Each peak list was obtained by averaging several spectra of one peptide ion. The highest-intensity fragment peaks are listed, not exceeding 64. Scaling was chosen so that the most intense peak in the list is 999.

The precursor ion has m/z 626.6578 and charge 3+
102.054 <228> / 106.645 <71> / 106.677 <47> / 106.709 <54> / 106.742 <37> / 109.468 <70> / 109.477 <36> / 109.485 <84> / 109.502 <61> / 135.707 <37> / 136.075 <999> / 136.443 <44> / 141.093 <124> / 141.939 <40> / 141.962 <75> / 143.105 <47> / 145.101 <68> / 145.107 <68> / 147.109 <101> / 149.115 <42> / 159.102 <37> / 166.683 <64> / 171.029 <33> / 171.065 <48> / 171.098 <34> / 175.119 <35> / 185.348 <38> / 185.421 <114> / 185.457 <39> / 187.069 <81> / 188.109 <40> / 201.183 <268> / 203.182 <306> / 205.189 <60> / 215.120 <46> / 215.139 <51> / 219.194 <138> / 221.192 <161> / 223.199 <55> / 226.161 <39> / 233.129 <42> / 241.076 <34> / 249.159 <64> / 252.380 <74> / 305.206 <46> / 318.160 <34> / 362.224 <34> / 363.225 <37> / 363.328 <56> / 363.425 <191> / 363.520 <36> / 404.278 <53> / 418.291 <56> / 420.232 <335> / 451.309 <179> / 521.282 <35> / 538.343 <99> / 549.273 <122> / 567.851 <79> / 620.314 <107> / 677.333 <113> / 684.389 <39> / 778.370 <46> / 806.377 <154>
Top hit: (+304.21)-DEAGEYLEESK(+304.21) - near certain
PTMs: an iTRAQ 8-plex tag on the N-terminus and an iTRAQ 8-plex tag on K11; Formula: C67[13C]14H128N18[15N]2O30; Theoretical neutral mass: 1876.9516 Da; Share of listed intensity explained: 41%; Bonds covered: 7 of 10; From protein: Endoplasmin homolog (HSP90-7, Q9STX5); Protein positions: 254-264; Order not shown by the fragments: Y6-E9
Explained peaks:
y1	451.31
y1²⁺	226.16
y2	538.34
b1	420.23
b2	549.27
b3	620.31
b4	677.33
b5	806.38
a2	521.28
a5	778.37
imm E	102.05
imm Y	136.08
tag ion	305.21

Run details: The sample under study is from Arabidopsis thaliana. Ion dissociation was performed by HCD.